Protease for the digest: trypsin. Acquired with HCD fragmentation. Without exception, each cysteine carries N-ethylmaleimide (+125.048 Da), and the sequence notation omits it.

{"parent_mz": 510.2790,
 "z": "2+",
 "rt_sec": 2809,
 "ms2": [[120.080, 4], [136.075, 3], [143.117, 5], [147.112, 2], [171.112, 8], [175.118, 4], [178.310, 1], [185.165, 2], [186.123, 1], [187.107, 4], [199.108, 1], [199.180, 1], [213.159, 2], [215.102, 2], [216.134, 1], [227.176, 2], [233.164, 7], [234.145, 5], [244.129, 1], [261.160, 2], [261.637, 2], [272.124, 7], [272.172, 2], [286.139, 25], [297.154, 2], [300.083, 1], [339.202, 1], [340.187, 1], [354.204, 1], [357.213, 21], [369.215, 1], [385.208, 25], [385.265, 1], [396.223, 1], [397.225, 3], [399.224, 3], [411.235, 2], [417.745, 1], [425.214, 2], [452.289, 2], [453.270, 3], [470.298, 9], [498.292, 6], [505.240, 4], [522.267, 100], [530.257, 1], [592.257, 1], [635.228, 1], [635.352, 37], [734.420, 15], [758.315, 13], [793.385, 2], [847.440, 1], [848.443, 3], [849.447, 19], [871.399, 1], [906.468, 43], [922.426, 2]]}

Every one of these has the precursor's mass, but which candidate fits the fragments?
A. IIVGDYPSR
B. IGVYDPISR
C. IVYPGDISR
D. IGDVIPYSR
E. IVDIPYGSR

D, that is, IGDVIPYSR. The number of matched b and y ions is 7 for A, 4 for B, 3 for C, 12 for D and 3 for E.

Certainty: 0.99
Fragment matches: [(136.075, "imm(Y)"), (143.117, "a2"), (171.112, "b2"), (175.118, "y1"), (185.165, "internal-VI-CO"), (187.107, "internal-DV-CO"), (213.159, "internal-VI"), (215.102, "internal-DV"), (261.637, "y4^2"), (272.124, "internal-GDV"), (286.139, "b3"), (357.213, "a4"), (385.208, "b4"), (425.214, "y3"), (470.298, "a5"), (498.292, "b5"), (505.240, "y4-NH3"), (522.267, "y4"), (635.352, "y5"), (734.420, "y6"), (849.447, "y7"), (906.468, "y8")]